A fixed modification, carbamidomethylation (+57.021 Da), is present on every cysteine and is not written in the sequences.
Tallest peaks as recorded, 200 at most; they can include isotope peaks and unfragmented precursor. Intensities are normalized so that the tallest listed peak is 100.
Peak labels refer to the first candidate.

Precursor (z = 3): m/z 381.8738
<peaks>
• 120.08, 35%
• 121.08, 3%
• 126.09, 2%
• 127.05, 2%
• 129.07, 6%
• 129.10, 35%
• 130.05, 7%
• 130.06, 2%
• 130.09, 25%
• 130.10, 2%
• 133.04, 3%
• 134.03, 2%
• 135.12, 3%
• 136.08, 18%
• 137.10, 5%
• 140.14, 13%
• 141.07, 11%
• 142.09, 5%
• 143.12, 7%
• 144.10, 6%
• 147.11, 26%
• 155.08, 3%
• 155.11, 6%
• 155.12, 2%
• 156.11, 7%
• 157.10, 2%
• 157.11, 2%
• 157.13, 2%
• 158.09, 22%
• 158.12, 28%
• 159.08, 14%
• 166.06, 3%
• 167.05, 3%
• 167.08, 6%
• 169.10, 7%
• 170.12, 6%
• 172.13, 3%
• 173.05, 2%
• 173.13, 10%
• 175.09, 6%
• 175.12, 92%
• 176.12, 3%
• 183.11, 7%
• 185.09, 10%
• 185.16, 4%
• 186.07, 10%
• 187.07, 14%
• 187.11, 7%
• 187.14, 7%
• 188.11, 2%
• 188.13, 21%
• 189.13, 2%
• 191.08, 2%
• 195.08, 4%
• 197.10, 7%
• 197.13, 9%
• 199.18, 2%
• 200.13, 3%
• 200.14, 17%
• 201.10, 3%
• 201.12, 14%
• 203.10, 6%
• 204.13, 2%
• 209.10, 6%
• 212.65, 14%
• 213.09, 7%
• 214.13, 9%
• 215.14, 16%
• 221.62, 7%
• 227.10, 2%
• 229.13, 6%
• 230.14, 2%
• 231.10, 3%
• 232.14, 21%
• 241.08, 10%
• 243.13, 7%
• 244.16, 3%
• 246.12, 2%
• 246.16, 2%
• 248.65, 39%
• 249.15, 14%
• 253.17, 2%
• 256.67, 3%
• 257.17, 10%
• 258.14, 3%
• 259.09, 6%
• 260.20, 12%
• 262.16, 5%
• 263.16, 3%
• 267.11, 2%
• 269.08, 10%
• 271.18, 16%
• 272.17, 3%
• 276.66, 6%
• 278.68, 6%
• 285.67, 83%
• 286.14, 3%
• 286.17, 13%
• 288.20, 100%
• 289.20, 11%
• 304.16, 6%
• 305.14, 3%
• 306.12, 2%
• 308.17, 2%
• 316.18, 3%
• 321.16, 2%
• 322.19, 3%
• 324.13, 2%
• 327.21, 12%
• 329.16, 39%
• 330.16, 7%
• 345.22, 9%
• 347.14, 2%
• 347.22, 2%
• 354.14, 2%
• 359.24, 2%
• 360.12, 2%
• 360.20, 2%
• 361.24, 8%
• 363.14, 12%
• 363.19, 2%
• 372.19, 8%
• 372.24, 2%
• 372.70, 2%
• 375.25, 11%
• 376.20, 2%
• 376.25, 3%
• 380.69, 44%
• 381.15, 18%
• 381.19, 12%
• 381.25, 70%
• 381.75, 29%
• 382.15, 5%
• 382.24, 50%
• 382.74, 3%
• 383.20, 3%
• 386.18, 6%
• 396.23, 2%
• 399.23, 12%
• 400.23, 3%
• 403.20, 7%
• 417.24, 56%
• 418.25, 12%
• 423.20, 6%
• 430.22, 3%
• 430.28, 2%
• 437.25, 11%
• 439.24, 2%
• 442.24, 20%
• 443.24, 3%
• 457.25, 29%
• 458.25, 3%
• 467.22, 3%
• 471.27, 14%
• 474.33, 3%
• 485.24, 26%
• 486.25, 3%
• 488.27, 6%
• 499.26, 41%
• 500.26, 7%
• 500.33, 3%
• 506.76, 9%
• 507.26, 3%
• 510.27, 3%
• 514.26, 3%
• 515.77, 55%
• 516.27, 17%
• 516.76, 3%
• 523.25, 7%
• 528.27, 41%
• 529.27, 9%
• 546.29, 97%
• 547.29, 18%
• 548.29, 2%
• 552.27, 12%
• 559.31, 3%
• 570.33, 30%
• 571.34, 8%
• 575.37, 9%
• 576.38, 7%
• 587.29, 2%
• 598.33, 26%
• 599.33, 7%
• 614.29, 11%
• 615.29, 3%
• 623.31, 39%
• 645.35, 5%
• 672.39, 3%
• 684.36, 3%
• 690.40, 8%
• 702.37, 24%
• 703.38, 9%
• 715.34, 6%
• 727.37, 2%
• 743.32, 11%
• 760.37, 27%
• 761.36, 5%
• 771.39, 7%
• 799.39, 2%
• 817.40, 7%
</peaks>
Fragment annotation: 175.12 -> y1; 288.20 -> y2; 417.24 -> y3; 546.29 -> y4; 645.35 -> y5; 702.37 -> y6; 817.40 -> y7; 515.77 -> y9++; 327.21 -> b3; 442.24 -> b4; 221.62 -> b4++; 499.26 -> b5; 598.33 -> b6; 727.37 -> b7; 157.11 -> y1-H2O; 158.09 -> y1-NH3; 271.18 -> y2-NH3; 399.23 -> y3-H2O; 528.27 -> y4-H2O; 684.36 -> y6-H2O; 799.39 -> y7-H2O; 506.76 -> y9-H2O++; 155.11 -> b3-H2O++; 143.12 -> a2; 471.27 -> a5; 570.33 -> a6; 376.20 -> precursor-NH3+++; 129.10 -> internal GV-CO; 157.10 -> internal GV; 173.05 -> internal N(deam)G; 214.13 -> internal GR; 215.14 -> internal EI-CO; 231.10 -> internal EE-CO; 241.08 -> internal EE-H2O; 243.13 -> internal EI; 259.09 -> internal EE; 329.16 -> internal GRN(deam); 386.18 -> internal GRN(deam)G; 176.12 -> y1 isotope; 289.20 -> y2 isotope; 330.16 -> internal GRN(deam) isotope; 418.25 -> y3 isotope; 443.24 -> b4 isotope; 500.26 -> b5 isotope; 507.26 -> y9-H2O++ isotope; 516.27 -> y9++ isotope; 516.76 -> y9++ 2nd isotope; 529.27 -> y4-H2O isotope; 547.29 -> y4 isotope; 548.29 -> y4 2nd isotope; 571.34 -> a6 isotope; 599.33 -> b6 isotope; 703.38 -> y6 isotope
Sequence: LGRN(deam)GVEEIR
Confidence: confident
PTMs: deamidation on N4; Precursor neutral mass: 1142.600 Da; Residues the ladder does not order: G2-R3

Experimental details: The sample under study is from Homo sapiens. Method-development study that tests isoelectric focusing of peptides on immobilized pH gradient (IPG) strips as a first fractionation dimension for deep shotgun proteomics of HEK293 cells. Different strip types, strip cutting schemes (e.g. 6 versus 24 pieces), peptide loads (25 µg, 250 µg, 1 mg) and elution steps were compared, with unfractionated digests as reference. The sample: run type: fraction series; strain: HEK293; material: cells; dose: 1 mg peptide; fraction: 02. Proteolytic enzyme: trypsin. Fragmentation technique: HCD.